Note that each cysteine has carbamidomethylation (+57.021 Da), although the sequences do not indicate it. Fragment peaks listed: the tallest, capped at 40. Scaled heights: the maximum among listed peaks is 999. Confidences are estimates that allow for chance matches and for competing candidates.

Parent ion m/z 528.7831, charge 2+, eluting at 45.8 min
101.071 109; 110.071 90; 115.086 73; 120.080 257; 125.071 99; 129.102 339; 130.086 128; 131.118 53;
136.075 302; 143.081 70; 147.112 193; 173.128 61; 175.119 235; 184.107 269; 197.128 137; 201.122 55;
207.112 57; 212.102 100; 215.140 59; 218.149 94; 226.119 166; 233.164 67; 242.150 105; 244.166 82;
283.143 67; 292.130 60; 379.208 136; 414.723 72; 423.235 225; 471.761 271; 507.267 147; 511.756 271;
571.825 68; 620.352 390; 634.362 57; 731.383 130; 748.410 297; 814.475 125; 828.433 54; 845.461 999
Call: NPPQLQGFR, probability 0.99
Calculated mass: 1055.5512 Da
Precursor mass error: +0.4 ppm
Bonds covered: 7 of 8
Source protein: Signal transducer and activator of transcription 2 (STAT2, P52630)
Protein positions: 366-374
Neutral mass: 1055.552 Da
Order taken from the database: G7-F8
Fragment ions: 845.46 [y7+] | 620.35 [y5+] | 748.41 [y6+] | 471.76 [y8++] | 184.11 [a2+] | 120.08 [immonium F] | 175.12 [y1+] | 423.24 [y7++] | 226.12 [int. PQ] | 507.27 [y4+] | 379.21 [y3+] | 731.38 [y6-NH3+] | 101.07 [immonium Q] | 242.15 [int. QL] | 212.10 [b2+] | 414.72 [y7-NH3++] | 292.13 [b3-NH3+] | 828.43 [y7-NH3+]

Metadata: Sample origin: Homo sapiens. Experimental condition: strain: OSU-CLL; material: cells; treatment: alkyne-tagged analog 19; time: 2 h; extract: click-chemistry biotin azide streptavidin pull-down, tryptic digest. The proteins had been digested by trypsin. How were the spectra acquired? On Orbitrap Fusion Lumos, using HCD.